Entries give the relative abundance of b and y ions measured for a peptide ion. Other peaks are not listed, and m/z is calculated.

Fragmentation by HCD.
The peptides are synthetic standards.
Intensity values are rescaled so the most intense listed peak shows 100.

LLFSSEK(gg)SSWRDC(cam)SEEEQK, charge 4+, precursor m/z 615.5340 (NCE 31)
147.113 17 y1+
227.175 49 b2+
275.171 15 y2+
374.244 3 b3+
404.214 5 y3+
533.257 8 y4+
590.749 5 y9++
594.929 7 y13+++
637.943 7 y14+++
662.299 3 y5+
666.953 25 y15+++
683.788 15 y10++
695.964 37 y16+++
727.304 42 y11++
744.987 87 y17+++
749.331 4 y6+
770.820 100 y12++
782.682 16 y18+++
891.889 34 y13++
909.362 6 y7+
956.411 25 y14++
999.927 62 y15++
1024.389 3 y8+
1043.443 63 y16++
1116.977 6 y17++

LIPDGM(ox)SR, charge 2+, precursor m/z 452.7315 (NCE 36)
175.119 14 y1+
227.175 12 b2+
262.151 8 y2+
339.647 53 y6++
466.208 61 y4+
581.235 100 y5+
678.288 59 y6+

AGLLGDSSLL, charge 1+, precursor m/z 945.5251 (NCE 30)
242.150 100 b3+
245.186 14 y2+
355.234 34 b4+
412.255 17 b5+
527.282 39 b6+
614.314 20 b7+
701.346 36 b8+
814.430 26 b9+

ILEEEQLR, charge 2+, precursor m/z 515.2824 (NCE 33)
175.119 9 y1+
227.175 23 b2+
288.203 5 y2+
356.218 2 b3+
416.262 7 y3+
458.740 2 y7++
545.304 13 y4+
674.347 32 y5+
803.389 100 y6+
916.473 33 y7+